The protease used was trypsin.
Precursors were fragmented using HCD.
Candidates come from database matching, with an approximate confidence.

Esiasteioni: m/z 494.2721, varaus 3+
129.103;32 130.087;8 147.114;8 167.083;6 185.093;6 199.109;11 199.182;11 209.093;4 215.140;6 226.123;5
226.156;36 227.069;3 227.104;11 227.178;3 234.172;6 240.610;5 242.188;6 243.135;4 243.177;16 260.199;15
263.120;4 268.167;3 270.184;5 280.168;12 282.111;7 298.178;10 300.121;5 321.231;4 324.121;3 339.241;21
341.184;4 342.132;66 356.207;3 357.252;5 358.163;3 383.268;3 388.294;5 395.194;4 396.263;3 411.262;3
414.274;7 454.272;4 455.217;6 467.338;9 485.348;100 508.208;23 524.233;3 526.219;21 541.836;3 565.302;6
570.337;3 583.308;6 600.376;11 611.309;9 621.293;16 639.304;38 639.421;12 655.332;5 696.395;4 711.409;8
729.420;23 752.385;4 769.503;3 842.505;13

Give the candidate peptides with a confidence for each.
PEDPSLLEDPKIK
Est. probability: 99%
Runners-up: -

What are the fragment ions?
129.103 [y1-H2O] | 130.087 [y1-NH3] | 147.114 [y1] | 167.083 [PS-H2O internal] | 185.093 [PS internal] | 199.109 [a2] | 199.182 [LL-CO internal] | 209.093 [b2-H2O] | 215.140 [LE-CO internal] | 226.156 [PK internal] | 227.104 [b2] | 227.178 [LL internal] | 242.188 [y2-H2O] | 243.135 [LE internal] | 243.177 [y4(2+)] | 260.199 [y2] | 280.168 [PSL-H2O internal] | 282.111 [DPS-H2O internal] | 298.178 [PSL internal] | 300.121 [DPS internal] | 324.121 [b3-H2O] | 339.241 [PKI internal] | 341.184 [DPK internal] | 342.132 [b3] | 356.207 [y6-H2O(2+)] | 358.163 [LED internal] | 388.294 [y3] | 411.262 [PSLL internal] | 454.272 [DPKI internal] | 455.217 [LEDP internal] | 467.338 [y4-H2O] | 485.348 [y4] | 508.208 [b5-H2O] | 526.219 [b5] | 570.337 [y10(2+)] | 600.376 [y5] | 611.309 [b11(2+)] | 621.293 [b6-H2O] | 639.304 [b6] | 655.332 [PSLLED internal] | 711.409 [y6-H2O] | 729.420 [y6] | 752.385 [b7] | 842.505 [y7]

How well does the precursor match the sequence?
The m/z should be 494.2680 in theory, so the error is +8.4 ppm.

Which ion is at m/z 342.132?
m/z 342.132 is due to b3, that is, the first 3 residues (PED), charge 1+.